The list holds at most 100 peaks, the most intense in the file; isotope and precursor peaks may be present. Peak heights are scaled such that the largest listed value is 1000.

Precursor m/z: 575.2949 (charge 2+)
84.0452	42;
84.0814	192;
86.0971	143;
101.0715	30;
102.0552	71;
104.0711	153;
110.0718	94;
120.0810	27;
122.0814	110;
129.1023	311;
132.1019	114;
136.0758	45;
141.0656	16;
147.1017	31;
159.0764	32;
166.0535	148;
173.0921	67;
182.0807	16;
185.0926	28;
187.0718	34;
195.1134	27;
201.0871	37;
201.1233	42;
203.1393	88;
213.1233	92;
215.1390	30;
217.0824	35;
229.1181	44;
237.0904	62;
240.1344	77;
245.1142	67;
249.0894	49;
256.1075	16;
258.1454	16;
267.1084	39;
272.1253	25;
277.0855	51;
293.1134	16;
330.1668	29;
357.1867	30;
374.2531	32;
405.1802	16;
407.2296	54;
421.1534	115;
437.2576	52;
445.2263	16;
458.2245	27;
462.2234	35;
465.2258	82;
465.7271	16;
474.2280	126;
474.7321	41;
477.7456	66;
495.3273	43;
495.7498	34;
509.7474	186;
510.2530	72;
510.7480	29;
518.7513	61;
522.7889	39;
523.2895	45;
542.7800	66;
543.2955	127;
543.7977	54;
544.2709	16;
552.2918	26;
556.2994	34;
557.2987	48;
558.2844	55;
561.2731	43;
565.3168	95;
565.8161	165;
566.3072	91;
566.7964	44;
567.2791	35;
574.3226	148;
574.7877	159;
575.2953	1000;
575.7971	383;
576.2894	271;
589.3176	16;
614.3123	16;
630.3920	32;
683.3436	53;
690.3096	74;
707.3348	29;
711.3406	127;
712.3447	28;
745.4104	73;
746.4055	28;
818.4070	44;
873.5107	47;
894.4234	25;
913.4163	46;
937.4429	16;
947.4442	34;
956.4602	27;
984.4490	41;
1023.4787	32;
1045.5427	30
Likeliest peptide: M[Oxidation]EKGVEKEAL 0.99
Mods: oxidation on M1
Precursor mass error: +0.5 ppm
Backbone bonds with an ion: 7 of 9
Species: Homo sapiens
Identified fragments:
- y(1), 132.10
- y(2), 203.14
- y(5), 589.32
- y(7), 745.41
- y(8), 873.51
- y(8)²⁺, 437.26
- b(2), 277.09
- b(3), 405.18
- b(5), 561.27
- b(6), 690.31
- b(7), 818.41
- b(8), 947.44
- b(8)²⁺, 474.23
- b(9)²⁺, 509.75
- b(8)-H2O²⁺, 465.23
- a(2), 249.09
- precursor-CH4SO²⁺, 543.30
- precursor²⁺, 575.30
- int. EKEA, 458.22
- immonium E-H2O, 84.05
- immonium K-NH3, 84.08
- immonium L/I, 86.10
- immonium E, 102.06
- b(8)-H2O²⁺ isotope, 465.73
- b(8)²⁺ isotope, 474.73
- b(9)²⁺ isotope, 510.25
- precursor-CH4SO²⁺ isotope, 543.80
- precursor²⁺ isotope, 575.80

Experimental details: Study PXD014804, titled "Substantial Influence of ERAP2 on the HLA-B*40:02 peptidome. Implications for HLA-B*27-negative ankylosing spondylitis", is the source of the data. The biological source of the sample is Homo sapiens. Sample conditions: strain: HMy2.C1R transfected with HLA-B*40:02; material: B lymphoblastoid cells; extract: HLA class I-bound peptides (W6/32 immunoaffinity, acid elution). Digestion enzyme: none used. Acquisition: HCD on Q Exactive.